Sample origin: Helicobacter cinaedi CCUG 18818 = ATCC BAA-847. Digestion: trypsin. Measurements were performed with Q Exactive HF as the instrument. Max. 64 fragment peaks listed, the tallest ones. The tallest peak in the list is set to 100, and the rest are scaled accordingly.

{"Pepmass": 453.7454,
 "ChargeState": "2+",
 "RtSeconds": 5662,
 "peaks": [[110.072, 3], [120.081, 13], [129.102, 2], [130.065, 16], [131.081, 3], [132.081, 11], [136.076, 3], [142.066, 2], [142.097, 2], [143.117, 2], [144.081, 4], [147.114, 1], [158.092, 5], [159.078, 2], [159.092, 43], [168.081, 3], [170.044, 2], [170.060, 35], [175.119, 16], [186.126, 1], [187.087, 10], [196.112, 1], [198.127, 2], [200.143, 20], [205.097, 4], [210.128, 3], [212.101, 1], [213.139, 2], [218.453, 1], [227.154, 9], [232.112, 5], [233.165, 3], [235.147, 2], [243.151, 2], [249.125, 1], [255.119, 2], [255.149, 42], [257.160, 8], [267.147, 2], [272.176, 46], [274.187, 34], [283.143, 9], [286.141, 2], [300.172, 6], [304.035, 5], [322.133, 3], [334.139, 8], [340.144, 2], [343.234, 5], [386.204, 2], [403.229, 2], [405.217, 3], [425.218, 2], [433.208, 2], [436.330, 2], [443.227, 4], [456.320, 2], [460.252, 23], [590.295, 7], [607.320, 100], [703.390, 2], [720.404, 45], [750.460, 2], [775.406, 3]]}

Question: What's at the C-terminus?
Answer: Residue: arginine (R).

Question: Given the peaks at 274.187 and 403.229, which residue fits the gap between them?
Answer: The gap amounts to 129.042; the matching residue is glutamate (E) at residue mass 129.043.

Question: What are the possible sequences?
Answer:
1) WLFGEVR, almost certain, 99%

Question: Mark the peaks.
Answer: 175.119 [y1+] | 274.187 [y2+] | 403.229 [y3+] | 460.252 [y4+] | 607.320 [y5+] | 720.404 [y6+] | 300.172 [b2+] | 158.092 [y1-NH3+] | 257.160 [y2-NH3+] | 386.204 [y3-NH3+] | 443.227 [y4-NH3+] | 590.295 [y5-NH3+] | 272.176 [a2+] | 205.097 [FG internal] | 286.141 [GEV internal] | 334.139 [FGE internal] | 433.208 [FGEV internal] | 120.081 [immonium F] | 159.092 [immonium W]